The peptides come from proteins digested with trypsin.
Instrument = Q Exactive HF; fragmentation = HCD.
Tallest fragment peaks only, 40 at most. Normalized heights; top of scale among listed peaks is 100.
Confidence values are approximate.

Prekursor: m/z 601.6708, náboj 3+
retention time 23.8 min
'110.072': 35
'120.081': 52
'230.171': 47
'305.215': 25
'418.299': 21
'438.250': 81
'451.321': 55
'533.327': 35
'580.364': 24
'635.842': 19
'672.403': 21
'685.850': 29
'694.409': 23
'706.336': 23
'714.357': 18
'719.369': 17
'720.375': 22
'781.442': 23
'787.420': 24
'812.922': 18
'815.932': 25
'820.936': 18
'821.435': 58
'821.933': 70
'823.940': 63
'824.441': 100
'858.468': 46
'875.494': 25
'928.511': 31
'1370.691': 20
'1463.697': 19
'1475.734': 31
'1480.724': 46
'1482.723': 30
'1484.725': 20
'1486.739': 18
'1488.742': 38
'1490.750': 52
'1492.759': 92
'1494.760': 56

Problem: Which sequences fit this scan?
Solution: [TMTpro]-IDRADFSNEK[TMTpro] - secure, 99%

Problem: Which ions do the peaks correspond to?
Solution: 120.081 immonium F, 305.215 intact tag, 418.299 b1, 438.250 b5^2+, 451.321 y1, 533.327 b2, 580.364 y2, 635.842 y8^2+, 672.403 b3-17, 694.409 y3, 781.442 y4, 858.468 b5-17, 875.494 b5, 928.511 y5